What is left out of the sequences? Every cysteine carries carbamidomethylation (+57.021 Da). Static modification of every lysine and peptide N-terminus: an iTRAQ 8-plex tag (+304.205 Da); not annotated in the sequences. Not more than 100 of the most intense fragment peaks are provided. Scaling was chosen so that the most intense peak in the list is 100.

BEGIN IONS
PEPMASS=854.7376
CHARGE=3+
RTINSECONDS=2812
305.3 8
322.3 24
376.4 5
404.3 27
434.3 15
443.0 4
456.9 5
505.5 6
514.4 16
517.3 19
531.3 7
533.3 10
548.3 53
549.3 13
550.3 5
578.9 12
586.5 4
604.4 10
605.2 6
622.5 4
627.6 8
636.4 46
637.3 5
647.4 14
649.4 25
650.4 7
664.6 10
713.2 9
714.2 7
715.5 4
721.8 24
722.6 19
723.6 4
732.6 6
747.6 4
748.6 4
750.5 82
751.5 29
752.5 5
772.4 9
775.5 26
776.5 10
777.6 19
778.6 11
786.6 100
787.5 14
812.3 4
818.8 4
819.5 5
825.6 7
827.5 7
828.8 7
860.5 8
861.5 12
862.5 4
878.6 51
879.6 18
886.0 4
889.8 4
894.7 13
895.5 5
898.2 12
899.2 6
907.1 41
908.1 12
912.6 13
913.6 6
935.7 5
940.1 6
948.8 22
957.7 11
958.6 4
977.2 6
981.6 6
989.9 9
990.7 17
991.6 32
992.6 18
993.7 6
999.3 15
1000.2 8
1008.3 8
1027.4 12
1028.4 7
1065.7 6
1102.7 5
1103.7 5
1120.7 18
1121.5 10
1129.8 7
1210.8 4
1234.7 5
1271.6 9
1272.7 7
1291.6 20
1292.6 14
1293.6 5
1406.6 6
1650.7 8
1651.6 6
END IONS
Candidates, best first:
  EVNQHDEDGNELQTTPEFR (0.99)
Formula: C100[13C]7H164N31[15N]O41; Calculated mass: 2561.1937 Da; Mass error: -1.1 ppm; Explained intensity: 69%; Bonds covered: 16 of 18; Neutral mass: 2561.191 Da
Annotated peaks:
305.3,y2-NH3
322.3,y2
434.3,b1
456.9,b5++
505.5,a2
514.4,b6++
531.3,y4-NH3
533.3,b2
548.3,y4
549.3,y4 13C
578.9,b7++
636.4,b8++
647.4,b3
649.4,y5
650.4,y5 13C
721.8,b10++
750.5,y6
751.5,y6 13C
775.5,b4
776.5,b4 13C
777.6,b11-H2O++
786.6,b11++
860.5,y7-H2O
861.5,y7-NH3
862.5,y7-NH3 13C
878.6,y7
879.6,y7 13C
894.7,y15++
898.2,b13-H2O++
907.1,b13++
912.6,b5
913.6,b5 13C
957.7,b14++
991.6,y8
992.6,y8 13C
999.3,b15-H2O++
1008.3,b15++
1120.7,y9
1121.5,y9 13C
1234.7,y10
1271.6,b8
1272.7,b8 13C
1291.6,y11
1292.6,y11 13C
1406.6,y12
1650.7,y14
1651.6,y14 13C

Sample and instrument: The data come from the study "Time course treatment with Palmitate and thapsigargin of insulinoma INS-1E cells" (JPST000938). The material is from Rattus rattus. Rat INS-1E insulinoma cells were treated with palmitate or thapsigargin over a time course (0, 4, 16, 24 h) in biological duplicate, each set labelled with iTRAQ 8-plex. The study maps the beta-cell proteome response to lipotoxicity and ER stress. Enzyme used for proteolysis: trypsin. Which instrument and fragmentation? LTQ Orbitrap Velos and CID. Fragments were measured at unit resolution, so match them within 0.5 m/z.